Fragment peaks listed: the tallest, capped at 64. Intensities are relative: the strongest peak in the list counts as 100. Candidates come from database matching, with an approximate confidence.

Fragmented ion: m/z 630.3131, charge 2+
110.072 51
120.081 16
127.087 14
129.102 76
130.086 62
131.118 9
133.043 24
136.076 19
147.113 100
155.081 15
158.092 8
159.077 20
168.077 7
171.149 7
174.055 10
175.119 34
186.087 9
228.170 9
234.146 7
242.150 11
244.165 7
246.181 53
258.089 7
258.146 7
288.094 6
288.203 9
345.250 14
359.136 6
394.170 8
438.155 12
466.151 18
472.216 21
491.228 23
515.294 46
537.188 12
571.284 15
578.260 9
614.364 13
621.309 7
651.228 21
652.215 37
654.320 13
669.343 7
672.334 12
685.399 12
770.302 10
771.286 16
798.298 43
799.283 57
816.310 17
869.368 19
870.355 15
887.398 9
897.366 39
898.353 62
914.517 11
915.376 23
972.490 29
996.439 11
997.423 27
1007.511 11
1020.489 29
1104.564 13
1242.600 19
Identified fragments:
ion	m/z
y1 +K	147.113
y2 +V	246.181
y3 +V	345.250
y8	914.517
b2 +QG	186.087
b7	816.310
b8 +V	915.376
y1-H2O	129.102
y1-NH3	130.086
y2-H2O	228.170
b2-H2O	168.077
b4-NH3	466.151
b5-NH3	537.188
b6-H2O	651.228
b6-NH3	652.215
b7-H2O	798.298
b7-NH3	799.283
b8-H2O	897.366
b8-NH3	898.353
b9-H2O	996.439
b9-NH3	997.423
a2	158.092
parent-H2O^2	621.309
H immonium	110.072
F immonium	120.081
C(cam) immonium	133.043
Plausible peptides:
1. QGC[Carbamidomethyl]HADFVVVK [0.99]
PTMs: carbamidomethylation on C3 | Elemental formula: C55H86N16O16S | Theoretical neutral mass: 1258.6128 Da | Precursor error: -0.9 ppm | Explained intensity: 60% | Bond coverage: 6 of 10 | Observed mass: 1258.612 Da

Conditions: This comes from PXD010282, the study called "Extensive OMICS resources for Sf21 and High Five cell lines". The study's record names Spodoptera frugiperda and Trichoplusia ni. Sample details: strain: Sf21; material: cells; extract: tryptic peptides, high pH reversed-phase prefractionated; method: MaxQuant Andromeda peak list, HCD FTMS. Proteolysis: trypsin. These are deconvoluted peaks, so an ion of higher charge, the precursor included, can appear at its 1+ m/z.